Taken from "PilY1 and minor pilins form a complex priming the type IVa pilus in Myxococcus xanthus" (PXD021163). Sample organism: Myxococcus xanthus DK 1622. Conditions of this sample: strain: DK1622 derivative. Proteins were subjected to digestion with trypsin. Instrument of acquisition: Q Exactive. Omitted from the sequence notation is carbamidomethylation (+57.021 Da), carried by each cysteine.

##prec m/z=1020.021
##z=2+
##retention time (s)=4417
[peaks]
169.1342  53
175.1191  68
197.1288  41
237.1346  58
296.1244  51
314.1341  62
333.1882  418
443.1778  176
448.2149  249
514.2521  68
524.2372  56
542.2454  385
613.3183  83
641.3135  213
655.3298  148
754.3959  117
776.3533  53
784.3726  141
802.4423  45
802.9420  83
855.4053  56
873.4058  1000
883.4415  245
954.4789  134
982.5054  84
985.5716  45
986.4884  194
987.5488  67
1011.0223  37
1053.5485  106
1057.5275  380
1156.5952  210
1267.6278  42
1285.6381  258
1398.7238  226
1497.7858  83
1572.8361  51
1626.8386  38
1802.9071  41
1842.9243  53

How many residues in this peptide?
20 amino acid residues.

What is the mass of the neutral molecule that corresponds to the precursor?
2038.027 Da, from (m/z − 1.00728) × 2.

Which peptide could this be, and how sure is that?
VPSEEVIEVAIPGGVDN[+0.9840]GTR
How sure: 0.99

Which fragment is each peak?
169.1342 [a(2)+], 175.1191 [y(1)+], 197.1288 [b(2)+], 296.1244 [internal-PSE-H2O], 314.1341 [internal-PSE], 333.1882 [y(3)+], 443.1778 [internal-PSEE], 448.2149 [y(4)+], 514.2521 [a(5)+], 524.2372 [b(5)-H2O+], 542.2454 [b(5)+], 613.3183 [a(6)+], 641.3135 [b(6)+], 655.3298 [internal-PSEEVI], 754.3959 [b(7)+], 776.3533 [y(8)+], 873.4058 [y(9)+], 883.4415 [b(8)+], 982.5054 [b(9)+], 986.4884 [y(10)+], 1011.0223 [precursor-H2O++], 1053.5485 [b(10)+], 1057.5275 [y(11)+], 1156.5952 [y(12)+], 1267.6278 [y(13)-H2O+], 1285.6381 [y(13)+], 1398.7238 [y(14)+], 1497.7858 [y(15)+], 1626.8386 [y(16)+]